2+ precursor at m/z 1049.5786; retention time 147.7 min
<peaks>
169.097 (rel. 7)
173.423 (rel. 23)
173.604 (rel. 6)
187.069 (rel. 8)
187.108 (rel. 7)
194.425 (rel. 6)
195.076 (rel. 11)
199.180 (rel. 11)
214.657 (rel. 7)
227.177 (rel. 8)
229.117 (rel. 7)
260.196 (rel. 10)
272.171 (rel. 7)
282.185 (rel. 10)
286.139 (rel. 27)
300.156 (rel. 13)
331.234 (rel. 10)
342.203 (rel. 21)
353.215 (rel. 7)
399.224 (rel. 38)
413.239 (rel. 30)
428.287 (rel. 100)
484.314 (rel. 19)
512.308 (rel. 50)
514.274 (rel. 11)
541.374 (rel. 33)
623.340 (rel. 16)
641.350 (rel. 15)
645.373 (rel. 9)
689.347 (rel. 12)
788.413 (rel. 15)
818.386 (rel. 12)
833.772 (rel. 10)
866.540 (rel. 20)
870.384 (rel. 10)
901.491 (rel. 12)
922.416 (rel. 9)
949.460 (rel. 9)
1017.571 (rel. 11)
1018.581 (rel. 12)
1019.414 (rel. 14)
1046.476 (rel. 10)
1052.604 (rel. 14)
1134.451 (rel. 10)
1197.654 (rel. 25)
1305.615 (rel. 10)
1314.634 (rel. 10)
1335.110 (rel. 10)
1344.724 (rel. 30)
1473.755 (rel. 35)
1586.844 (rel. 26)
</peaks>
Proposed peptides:
1) LLDAVIEFM(+15.99)PSPLDIPAIK, probability 99%
Calculated monoisotopic mass: 2097.1432 Da | Mass error: -0.2 ppm | Bond coverage: 12 of 18 | Protein: Elongation factor G (fusA, A0A3E2VS62) | Residues: 283-301 | Measured neutral mass: 2097.143 Da
Explained peaks: 260.196 -> y2; 331.234 -> y3; 428.287 -> y4; 541.374 -> y5; 866.540 -> y8; 1197.654 -> y11; 1344.724 -> y12; 1473.755 -> y13; 1586.844 -> y14; 227.177 -> b2; 342.203 -> b3; 413.239 -> b4; 512.308 -> b5; 901.491 -> b8; 199.180 -> a2; 484.314 -> a5; 169.097 -> int. PA; 229.117 -> int. LD; 286.139 -> int. DAV; 300.156 -> int. LDA; 399.224 -> int. LDAV; 623.340 -> int. PSPLDI

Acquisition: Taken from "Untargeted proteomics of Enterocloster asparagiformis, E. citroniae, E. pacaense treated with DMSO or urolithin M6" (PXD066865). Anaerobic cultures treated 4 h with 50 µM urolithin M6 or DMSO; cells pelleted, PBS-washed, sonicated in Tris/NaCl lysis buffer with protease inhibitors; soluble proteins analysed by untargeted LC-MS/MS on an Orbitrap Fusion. Recorded for this sample: material: cell lysate; treatment: vehicle (DMSO); time: 4 h. The enzyme used for digestion was trypsin. What were the spectra measured on? Orbitrap Fusion.